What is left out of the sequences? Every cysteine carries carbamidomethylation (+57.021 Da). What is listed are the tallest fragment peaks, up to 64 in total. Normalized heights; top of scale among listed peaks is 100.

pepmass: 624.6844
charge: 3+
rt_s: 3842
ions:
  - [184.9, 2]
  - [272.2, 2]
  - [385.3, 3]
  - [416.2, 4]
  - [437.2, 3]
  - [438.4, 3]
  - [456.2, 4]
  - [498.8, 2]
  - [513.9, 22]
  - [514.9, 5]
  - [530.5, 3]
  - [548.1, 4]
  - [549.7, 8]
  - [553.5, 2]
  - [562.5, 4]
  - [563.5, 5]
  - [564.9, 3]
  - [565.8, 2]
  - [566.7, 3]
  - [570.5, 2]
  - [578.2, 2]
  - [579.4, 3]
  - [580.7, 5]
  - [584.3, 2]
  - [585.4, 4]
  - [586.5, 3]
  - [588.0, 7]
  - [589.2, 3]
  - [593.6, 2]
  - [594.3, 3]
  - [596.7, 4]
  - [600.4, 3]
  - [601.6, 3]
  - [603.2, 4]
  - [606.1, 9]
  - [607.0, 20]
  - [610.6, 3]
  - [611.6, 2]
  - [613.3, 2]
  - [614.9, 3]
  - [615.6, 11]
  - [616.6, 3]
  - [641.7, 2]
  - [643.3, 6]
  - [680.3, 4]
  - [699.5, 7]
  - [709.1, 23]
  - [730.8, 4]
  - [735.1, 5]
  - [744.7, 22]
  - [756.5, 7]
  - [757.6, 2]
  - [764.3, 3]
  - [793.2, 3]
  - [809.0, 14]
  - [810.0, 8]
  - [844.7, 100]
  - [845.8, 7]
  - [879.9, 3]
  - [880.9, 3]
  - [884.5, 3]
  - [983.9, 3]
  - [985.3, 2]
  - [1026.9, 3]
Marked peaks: 385.3 [b4], 456.2 [b5], 513.9 [y9-18(2+)], 709.1 [y13(2+)], 744.7 [y14(2+)], 809.0 [y15(2+)], 844.7 [y16(2+) or y7]
Candidates, best first:
1) LAAEAGLSDLSLEEVVKK | 90%
Modified residues: none; Calculated mass: 1871.0252 Da; Error: +3.3 ppm; Matched intensity: 44%; Bonds covered: 3 of 17; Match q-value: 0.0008

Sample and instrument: The digesting enzyme was trypsin. Spectra from LTQ Orbitrap Elite. Expect fragment mass errors of up to 0.5 m/z.